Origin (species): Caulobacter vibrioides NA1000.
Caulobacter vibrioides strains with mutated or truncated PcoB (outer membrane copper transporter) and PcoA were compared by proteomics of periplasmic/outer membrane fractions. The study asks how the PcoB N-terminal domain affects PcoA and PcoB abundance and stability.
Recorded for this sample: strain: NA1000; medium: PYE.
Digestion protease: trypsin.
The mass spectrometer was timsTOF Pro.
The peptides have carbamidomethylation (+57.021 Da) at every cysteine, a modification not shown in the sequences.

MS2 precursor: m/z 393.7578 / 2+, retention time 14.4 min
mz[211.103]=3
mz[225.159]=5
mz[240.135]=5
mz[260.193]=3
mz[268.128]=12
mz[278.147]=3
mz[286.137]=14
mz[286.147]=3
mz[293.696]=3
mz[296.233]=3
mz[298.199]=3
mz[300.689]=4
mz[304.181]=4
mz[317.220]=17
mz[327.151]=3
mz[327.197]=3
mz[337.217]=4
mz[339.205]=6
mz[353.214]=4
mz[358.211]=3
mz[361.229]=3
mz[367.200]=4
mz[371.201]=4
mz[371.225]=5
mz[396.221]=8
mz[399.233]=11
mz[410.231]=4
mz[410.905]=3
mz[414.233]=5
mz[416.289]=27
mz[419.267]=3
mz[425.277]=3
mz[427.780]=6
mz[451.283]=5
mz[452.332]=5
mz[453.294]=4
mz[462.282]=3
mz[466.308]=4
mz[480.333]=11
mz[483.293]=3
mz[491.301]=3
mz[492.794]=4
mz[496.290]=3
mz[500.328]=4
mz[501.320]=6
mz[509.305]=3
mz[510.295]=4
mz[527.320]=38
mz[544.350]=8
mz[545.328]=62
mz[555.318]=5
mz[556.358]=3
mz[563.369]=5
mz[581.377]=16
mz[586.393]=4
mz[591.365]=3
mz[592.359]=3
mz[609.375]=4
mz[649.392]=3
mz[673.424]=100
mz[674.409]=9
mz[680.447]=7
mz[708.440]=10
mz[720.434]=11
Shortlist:
1) LKEVGLK - 99%
Mods: none
Elemental formula: C36H67N9O10
Calculated mass: 785.5011 Da
Precursor error: -0.1 ppm
Explained intensity: 51%
Bonds covered: 5 of 6
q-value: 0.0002
From protein: 4-hydroxy-3-methylbut-2-enyl diphosphate reductase (ispH, Q9A345)
Protein positions: 239-245
Taxon: Caulobacter vibrioides
Precursor neutral mass: 785.501 Da
Peak annotations: 225.159 b2-17, 260.193 y2, 317.220 y3, 337.217 y6(2+), 353.214 b3-18, 371.225 b3, 414.233 internal-KEVG, 416.289 y4, 509.305 b5-18, 510.295 b5-17, 527.320 b5, 545.328 y5, 673.424 y6